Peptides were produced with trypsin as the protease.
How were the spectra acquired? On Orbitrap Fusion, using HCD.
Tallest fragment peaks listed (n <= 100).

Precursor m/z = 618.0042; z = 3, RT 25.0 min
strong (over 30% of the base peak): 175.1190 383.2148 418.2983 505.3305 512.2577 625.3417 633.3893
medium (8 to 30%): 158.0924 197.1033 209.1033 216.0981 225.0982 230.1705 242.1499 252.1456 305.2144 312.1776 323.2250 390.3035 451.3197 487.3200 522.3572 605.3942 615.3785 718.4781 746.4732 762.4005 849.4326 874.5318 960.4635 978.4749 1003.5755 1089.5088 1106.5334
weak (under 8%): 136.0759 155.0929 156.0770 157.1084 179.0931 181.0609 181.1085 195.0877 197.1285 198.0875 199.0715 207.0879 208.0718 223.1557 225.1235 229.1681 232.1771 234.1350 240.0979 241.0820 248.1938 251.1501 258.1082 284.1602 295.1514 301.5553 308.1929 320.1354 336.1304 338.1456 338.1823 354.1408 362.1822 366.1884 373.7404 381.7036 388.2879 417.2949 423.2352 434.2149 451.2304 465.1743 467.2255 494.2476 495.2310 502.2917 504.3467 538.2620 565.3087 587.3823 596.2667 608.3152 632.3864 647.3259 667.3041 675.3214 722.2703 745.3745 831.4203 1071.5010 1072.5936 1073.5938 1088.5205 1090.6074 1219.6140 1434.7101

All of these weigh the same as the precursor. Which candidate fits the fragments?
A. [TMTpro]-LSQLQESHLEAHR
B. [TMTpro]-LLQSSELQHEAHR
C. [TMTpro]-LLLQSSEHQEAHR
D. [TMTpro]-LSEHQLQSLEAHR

Answer: A

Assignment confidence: 0.99
Peak identities: 175.1190 -> y1 | 312.1776 -> y2 | 383.2148 -> y3 | 512.2577 -> y4 | 625.3417 -> y5 | 762.4005 -> y6 | 381.7036 -> y6^2 | 849.4326 -> y7 | 978.4749 -> y8 | 1106.5334 -> y9 | 1219.6140 -> y10 | 1434.7101 -> y12 | 418.2983 -> b1 | 505.3305 -> b2 | 633.3893 -> b3 | 746.4732 -> b4 | 874.5318 -> b5 | 1003.5755 -> b6 | 1090.6074 -> b7 | 157.1084 -> y1-H2O | 158.0924 -> y1-NH3 | 295.1514 -> y2-NH3 | 366.1884 -> y3-NH3 | 494.2476 -> y4-H2O | 495.2310 -> y4-NH3 | 608.3152 -> y5-NH3 | 745.3745 -> y6-NH3 | 831.4203 -> y7-H2O | 960.4635 -> y8-H2O | 1088.5205 -> y9-H2O | 1089.5088 -> y9-NH3 | 487.3200 -> b2-H2O | 615.3785 -> b3-H2O | 1072.5936 -> b7-H2O | 390.3035 -> a1 | 605.3942 -> a3 | 718.4781 -> a4 | 181.1085 -> int(AH-CO) | 197.1033 -> int(SH-CO) | 198.0875 -> int(SQ-H2O) | 207.0879 -> int(SH-H2O) | 209.1033 -> int(AH) | 216.0981 -> int(SQ) | 223.1557 -> int(HL-CO) | 225.0982 -> int(SH) | 240.0979 -> int(QE-H2O) | 242.1499 -> int(QL) | 251.1501 -> int(HL) | 258.1082 -> int(QE) | 320.1354 -> int(EAH-H2O) | 336.1304 -> int(ESH-H2O) | 338.1456 -> int(EAH) | 338.1823 -> int(SHL) | 354.1408 -> int(ESH) | 451.2304 -> int(HLEA) | 467.2255 -> int(ESHL) | 305.2144 -> tag ion | 1073.5938 -> b7-H2O+i